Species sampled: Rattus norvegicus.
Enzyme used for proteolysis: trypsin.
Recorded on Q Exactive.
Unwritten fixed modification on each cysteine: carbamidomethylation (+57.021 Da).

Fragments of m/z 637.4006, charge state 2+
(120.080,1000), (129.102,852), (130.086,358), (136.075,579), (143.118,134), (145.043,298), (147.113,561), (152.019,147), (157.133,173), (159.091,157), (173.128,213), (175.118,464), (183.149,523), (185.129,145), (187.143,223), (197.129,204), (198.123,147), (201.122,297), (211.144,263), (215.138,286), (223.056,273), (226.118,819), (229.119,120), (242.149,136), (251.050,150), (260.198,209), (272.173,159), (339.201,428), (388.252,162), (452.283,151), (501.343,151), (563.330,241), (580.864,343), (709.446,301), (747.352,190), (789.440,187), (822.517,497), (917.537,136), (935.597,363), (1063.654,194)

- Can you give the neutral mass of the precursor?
  1272.787 Da, obtained as 2 × (m/z − 1.00728).

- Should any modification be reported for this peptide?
  No, there is none to report.

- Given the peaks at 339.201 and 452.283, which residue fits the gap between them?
  It works out to 113.082, which fits leucine or isoleucine (L/I) (residue mass 113.084).

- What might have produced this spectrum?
  LPQILAHLGALK [0.99]

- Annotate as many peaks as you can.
  129.102 [y(1)-H2O]; 147.113 [y(1)]; 183.149 [a(2)]; 822.517 [y(8)]; 339.201 [b(3)]; 935.597 [y(9)]; 130.086 [y(1)-NH3]; 580.864 [y(11)^2]; 709.446 [y(7)]; 211.144 [b(2)]; 260.198 [y(2)]; 1063.654 [y(10)]; 388.252 [y(4)]; 501.343 [y(5)]; 452.283 [b(4)]; 242.149 [int. LGA]

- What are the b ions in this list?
  b2, b3 and b4.

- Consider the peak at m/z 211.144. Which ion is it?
  You are looking at b(2) at m/z 211.144, which corresponds to the first 2 residues (LP), charge 1+.

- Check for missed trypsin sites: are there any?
  Missed sites: 0.